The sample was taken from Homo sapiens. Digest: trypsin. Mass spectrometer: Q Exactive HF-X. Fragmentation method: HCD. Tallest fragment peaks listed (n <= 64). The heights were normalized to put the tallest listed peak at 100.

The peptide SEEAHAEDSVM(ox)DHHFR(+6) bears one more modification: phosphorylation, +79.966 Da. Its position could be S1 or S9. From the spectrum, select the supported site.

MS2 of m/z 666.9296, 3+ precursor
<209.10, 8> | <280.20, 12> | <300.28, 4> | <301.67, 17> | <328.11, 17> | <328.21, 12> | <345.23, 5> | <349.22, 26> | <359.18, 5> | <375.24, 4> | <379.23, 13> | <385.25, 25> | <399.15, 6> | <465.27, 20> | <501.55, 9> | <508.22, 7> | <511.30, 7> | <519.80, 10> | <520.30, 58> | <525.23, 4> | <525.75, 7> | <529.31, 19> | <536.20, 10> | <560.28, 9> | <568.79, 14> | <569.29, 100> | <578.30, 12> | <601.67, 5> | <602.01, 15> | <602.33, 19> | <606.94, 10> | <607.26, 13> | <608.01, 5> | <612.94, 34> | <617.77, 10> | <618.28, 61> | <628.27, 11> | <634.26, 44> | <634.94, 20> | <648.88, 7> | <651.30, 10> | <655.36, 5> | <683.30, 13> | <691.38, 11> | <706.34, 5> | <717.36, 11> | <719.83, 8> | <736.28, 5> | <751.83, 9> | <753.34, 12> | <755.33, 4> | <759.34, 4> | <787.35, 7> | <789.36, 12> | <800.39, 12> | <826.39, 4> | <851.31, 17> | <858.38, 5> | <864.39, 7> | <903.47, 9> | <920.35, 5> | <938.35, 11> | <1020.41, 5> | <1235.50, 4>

y8(2+) at 525.75, y11(2+) at 683.30 and y12(2+) at 751.83 will fit S1 but will not fit S9. Assigned site S1: S(ph)EEAHAEDSVM(ox)DHHFR(+6).

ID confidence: 99%
Marked peaks:
| m/z | ion |
|---|---|
| 634.26 | prec-H3PO4(3+) |
| 465.27 | y3 |
| 602.33 | y4 |
| 851.31 | b8-H3PO4 |
| 328.11 | b3-H3PO4 |
| 301.67 | y4(2+) |
| 683.30 | y11(2+) |
| 800.39 | y6-CH4SO |
| 328.21 | y2 |
| 938.35 | b9-H3PO4 |
| 717.36 | y5 |
| 651.30 | y11-CH4SO(2+) |
| 536.20 | b5-H3PO4 |
| 751.83 | y12(2+) |
| 719.83 | y12-CH4SO(2+) |
| 525.75 | y8(2+) |
| 864.39 | y6 |
| 787.35 | y13(2+) |
| 399.15 | b4-H3PO4 |
| 736.28 | b7-H3PO4 |
| 359.18 | y5(2+) |
| 525.23 | y13(3+) |